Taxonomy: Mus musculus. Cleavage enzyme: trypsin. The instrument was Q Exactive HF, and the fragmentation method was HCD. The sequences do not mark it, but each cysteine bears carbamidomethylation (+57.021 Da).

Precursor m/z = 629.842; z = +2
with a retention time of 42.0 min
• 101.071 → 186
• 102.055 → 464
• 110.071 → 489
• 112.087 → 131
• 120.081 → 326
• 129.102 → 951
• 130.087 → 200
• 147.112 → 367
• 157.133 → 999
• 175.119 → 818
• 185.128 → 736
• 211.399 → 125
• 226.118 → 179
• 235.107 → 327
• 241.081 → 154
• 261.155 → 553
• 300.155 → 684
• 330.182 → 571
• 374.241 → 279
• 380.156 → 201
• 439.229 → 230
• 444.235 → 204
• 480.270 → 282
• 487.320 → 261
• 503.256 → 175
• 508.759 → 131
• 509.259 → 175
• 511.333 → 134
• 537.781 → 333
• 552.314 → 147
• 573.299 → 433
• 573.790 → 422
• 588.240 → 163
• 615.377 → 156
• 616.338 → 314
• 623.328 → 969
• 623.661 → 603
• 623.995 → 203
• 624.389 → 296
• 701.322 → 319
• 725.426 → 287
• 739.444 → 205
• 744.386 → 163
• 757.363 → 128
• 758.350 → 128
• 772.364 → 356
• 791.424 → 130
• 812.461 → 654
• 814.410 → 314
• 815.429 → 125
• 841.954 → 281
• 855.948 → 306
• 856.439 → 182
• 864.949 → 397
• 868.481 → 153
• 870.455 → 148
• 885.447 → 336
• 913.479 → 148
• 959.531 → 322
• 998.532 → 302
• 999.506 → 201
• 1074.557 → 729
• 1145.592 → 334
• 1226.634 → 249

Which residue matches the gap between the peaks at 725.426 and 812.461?
The spacing comes out at 87.035. That corresponds to serine (S), residue mass 87.032.

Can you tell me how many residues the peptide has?
Residues: 11.

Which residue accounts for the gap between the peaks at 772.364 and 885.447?
Subtraction gives 113.083, which matches the residue mass of leucine or isoleucine (L/I) (113.084).

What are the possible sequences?
IADFSTHLINK (near certain, 99%)

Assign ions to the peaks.
imm(H): 110.07
imm(F): 120.08
y1-H2O: 129.10
y1-NH3: 130.09
y1: 147.11
a2: 157.13
b2: 185.13
internal FS: 235.11
y2: 261.16
b3: 300.16
y3: 374.24
internal STHL: 439.23
y8++: 480.27
y4: 487.32
y9++: 537.78
y10++: 573.30
y5: 624.39
y6: 725.43
b7: 772.36
y7: 812.46
b8: 885.45
y8: 959.53
b9: 998.53
y9: 1074.56
y10: 1145.59

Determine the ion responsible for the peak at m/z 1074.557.
m/z 1074.557 is assigned as y9, that is, the last 9 residues (DFSTHLINK), charge 1+.

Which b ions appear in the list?
b2, b3, b7, b8 and b9.

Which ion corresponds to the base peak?
The peak at m/z 157.133 belongs to a2, i.e. the first 2 residues (IA), charge 1+, minus CO.